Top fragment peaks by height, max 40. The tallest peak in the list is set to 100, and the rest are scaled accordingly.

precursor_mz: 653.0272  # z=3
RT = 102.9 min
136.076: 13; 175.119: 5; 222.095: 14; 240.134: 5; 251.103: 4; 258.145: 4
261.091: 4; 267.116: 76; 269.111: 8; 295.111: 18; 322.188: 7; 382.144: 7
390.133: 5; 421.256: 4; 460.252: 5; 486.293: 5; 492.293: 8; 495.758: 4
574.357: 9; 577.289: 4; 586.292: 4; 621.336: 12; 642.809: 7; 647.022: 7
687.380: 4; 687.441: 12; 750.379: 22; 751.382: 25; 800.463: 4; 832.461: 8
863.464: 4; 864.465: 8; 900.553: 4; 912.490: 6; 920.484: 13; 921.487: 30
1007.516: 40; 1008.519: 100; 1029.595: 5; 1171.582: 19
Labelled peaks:
240.134 → b(2)-H2O
258.145 → b(2)
574.357 → y(5)
647.022 → precursor-H2O(3+)
687.441 → y(6)
900.553 → y(8)
1029.595 → y(9)
Candidates, best first:
  EKNTQEVVENVIGELKK, 90%
Modifications: none | Chemical formula: C84H145N23O30 | Calculated monoisotopic mass: 1956.0528 Da | Mass error: +3.6 ppm | Matched intensity: 8% | Cleavages seen: 5 of 16 | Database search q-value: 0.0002 | Protein match: AT21416p (Past1, Q8T8W3) | Neutral mass: 1956.060 Da | Stretches of unproven order: E1-K2, N3-V8, N10-V11, G13-K17

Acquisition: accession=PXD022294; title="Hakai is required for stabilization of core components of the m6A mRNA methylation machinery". Organism of origin: Drosophila melanogaster. Experimental condition: strain: S2R+; material: cells; silac mix: Hakai knockdown (heavy) vs lacZ control knockdown (light), forward. The sample was digested using trypsin. How were the spectra acquired? On Q Exactive Plus, using HCD.